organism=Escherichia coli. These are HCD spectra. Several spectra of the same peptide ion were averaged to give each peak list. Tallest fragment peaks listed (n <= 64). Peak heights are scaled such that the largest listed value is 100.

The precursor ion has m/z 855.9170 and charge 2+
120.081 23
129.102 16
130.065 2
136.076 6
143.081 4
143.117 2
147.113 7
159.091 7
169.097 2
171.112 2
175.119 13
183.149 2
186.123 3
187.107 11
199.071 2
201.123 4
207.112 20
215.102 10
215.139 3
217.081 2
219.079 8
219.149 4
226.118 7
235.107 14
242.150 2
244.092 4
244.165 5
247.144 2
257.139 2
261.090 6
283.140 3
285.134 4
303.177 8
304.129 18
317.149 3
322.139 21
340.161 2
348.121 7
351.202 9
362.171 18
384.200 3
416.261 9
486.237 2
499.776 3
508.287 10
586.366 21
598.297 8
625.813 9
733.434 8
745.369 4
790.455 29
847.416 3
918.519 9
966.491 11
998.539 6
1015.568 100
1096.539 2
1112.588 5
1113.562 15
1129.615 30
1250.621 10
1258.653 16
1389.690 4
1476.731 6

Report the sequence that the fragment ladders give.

A precursor at m/z 855.9170 with charge 2+ means a neutral mass of 1709.819 Da.

y ions: C-terminus first, starting mass water plus a proton (19.018):
y1 175.119: +156.101 = R
y2 303.177: +128.058 = Q
y3 416.261: +113.084 = L/I
y5 586.366: +170.105 = tentatively A + V, or G + L/I, order unknown
y6 733.434: +147.068 = F
y7 790.455: +57.021 = G
y8 918.519: +128.064 = Q
y9 1015.568: +97.049 = P
y10 1129.615: +114.047 = N
y11 1258.653: +129.038 = E
y12 1389.690: +131.037 = M
y13 1476.731: +87.041 = S
Step from the last y ion to MH+: 234.10 = tentatively A + Y, or F + S, or H + P, order unknown

b-ion series, N-terminus onward, starting at 1.007 (a proton):
b2 235.107: +234.100 = tentatively A + Y, or F + S, or H + P, order unknown
b3 322.139: +87.032 = S

The steps fix <234.100>SMENPQGF<170.105>LQR, where a mass stands for residues that they leave open. Each L may be isoleucine.

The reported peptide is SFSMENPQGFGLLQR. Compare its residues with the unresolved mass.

SF accounts for the 234.100 gap (calc. 234.100).
GL accounts for the 170.105 gap (calc. 170.106).
The peptide's calculated mass is 1709.820 Da.

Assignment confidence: 99%
Peak labels:
imm. F: 120.081
int GL-CO: 143.117
int GL: 171.112
y1: 175.119
a2: 207.112
int SM: 219.079
int PQ: 226.118
b2: 235.107
int LQ: 242.150
int EN: 244.092
int ME: 261.090
int PQG: 283.140
y2: 303.177
b3-H2O: 304.129
b3: 322.139
int NPQ: 340.161
int SME: 348.121
y3: 416.261
y9-NH3++: 499.776
y9++: 508.287
y5: 586.366
y6: 733.434
y7: 790.455
y8: 918.519
y9-NH3: 998.539
y9: 1015.568
y10-NH3: 1112.588
y10: 1129.615
y11: 1258.653
y12: 1389.690
y13: 1476.731